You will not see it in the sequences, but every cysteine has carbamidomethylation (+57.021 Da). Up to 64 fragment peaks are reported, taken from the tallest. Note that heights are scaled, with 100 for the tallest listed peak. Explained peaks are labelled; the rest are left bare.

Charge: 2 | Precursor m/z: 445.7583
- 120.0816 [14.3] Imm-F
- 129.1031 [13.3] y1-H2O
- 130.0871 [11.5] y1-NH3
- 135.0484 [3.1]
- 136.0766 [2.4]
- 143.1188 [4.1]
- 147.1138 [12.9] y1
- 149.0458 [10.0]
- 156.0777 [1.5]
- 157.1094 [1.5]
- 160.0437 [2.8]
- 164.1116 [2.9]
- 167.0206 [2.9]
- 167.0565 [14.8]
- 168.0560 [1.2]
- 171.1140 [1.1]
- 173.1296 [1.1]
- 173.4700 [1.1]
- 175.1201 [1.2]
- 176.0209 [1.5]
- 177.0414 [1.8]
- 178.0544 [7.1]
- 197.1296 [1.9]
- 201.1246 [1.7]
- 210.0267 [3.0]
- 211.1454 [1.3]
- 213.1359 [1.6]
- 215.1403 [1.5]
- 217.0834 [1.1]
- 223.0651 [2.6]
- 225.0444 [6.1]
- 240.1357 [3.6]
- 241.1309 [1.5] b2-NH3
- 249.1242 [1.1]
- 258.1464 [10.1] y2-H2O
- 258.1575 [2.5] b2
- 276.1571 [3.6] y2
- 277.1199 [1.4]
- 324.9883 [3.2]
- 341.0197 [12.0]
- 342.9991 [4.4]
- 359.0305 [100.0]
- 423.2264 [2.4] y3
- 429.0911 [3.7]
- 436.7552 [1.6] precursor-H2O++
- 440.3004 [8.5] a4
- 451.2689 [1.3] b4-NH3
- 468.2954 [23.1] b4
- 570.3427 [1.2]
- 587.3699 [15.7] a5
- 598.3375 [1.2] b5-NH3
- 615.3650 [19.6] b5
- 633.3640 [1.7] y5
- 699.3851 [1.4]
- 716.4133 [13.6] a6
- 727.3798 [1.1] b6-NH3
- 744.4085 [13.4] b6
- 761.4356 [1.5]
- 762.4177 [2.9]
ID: RTPLFEK
How sure: highly likely
Chemical formula: C41H67N11O11
Calculated mass: 889.5022 Da
Precursor mass error: -0.1 ppm
Matched intensity: 44%
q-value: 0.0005
Precursor neutral mass: 889.502 Da
Residues the ladder does not order: R1-T2, P3-L4

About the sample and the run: This one is from Candidatus Kuenenia stuttgartensis. Sample details: run type: fraction series; strain: CSTR1; material: cell extract; extract: size exclusion fraction F17 (0.5 mL); fraction: F17. Proteolysis: trypsin. Instrument: Orbitrap Fusion; fragmentation: HCD.